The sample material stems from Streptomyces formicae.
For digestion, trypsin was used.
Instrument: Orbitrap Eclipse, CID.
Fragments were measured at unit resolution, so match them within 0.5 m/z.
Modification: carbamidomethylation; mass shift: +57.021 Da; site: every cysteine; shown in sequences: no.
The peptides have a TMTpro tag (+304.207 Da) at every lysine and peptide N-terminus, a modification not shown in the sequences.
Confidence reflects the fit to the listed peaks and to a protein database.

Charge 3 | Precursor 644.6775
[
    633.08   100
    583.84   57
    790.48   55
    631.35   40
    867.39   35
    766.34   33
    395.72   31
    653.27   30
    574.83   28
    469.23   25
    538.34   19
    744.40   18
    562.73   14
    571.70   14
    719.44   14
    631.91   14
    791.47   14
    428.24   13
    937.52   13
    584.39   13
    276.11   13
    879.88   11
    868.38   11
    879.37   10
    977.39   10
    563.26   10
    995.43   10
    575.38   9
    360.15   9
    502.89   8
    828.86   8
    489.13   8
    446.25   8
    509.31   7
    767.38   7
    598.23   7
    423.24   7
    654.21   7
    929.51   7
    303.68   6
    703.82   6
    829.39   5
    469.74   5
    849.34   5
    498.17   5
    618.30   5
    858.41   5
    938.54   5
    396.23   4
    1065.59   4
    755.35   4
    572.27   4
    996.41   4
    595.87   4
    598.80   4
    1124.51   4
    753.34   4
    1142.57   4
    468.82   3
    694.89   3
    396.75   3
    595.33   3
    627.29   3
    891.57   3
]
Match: FGPLAFQTLDDFTR
Confidence: 0.99
Close rivals: none found
Calculated mass: 1931.0114 Da
Share of listed intensity explained: 65%
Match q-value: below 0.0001
Protein's organism: Streptomyces formicae
Residues the ladder does not order: F1-G2, P3-L4
Interpreted peaks:
276.11 y(2) +TR
423.24 y(3) +F
538.34 y(4) +D
653.27 y(5) +D
766.34 y(6) +L
867.39 y(7) +T
995.43 y(8) +Q
498.17 y(8) 2+
1142.57 y(9) +F
571.70 y(9) 2+
509.31 b(2) +FG
719.44 b(4) +PL
360.15 b(4) 2+
790.48 b(5) +A
395.72 b(5) 2+
937.52 b(6) +F
469.23 b(6) 2+
1065.59 b(7) +Q
583.84 b(8) 2+ +T
755.35 b(11) 2+ +LDD
828.86 b(12) 2+ +F
879.88 b(13) 2+ +T
849.34 y(7)-H2O
1124.51 y(9)-H2O
562.73 y(9)-H2O 2+
598.23 y(10)-H2O 2+
574.83 b(8)-H2O 2+
631.35 b(9)-H2O 2+
654.21 y(5) isotope
767.38 y(6) isotope
791.47 b(5) isotope
868.38 y(7) isotope
938.54 b(6) isotope
996.41 y(8) isotope